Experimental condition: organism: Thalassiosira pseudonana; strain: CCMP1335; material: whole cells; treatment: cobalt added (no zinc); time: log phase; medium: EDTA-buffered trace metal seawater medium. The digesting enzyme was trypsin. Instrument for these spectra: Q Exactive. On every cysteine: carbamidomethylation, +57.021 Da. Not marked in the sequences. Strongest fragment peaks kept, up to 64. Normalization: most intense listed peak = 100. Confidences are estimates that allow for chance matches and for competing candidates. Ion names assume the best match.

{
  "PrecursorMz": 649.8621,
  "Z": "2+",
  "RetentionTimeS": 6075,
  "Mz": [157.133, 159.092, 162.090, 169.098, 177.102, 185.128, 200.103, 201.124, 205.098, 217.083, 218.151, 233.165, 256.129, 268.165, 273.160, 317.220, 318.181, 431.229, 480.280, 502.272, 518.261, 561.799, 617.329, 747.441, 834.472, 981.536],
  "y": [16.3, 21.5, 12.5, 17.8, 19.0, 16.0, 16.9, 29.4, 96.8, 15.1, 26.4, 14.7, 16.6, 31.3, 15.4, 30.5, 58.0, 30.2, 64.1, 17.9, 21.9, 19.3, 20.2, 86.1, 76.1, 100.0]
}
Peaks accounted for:
y2 218.15
y3 317.22
y4 480.28
y7 747.44
y8 834.47
y9 981.54
b2 205.10
b3 318.18
y2-NH3 201.12
a2 177.10
int PA 169.10
int SPA 256.13
int PAV 268.17
int PAVY 431.23
First choice: FGIFSPAVYVAK, confident, 99%
PTMs: none | Intensity explained: 77% | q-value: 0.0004 | Order not shown by the fragments: F1-G2, P6-V8, A11-K12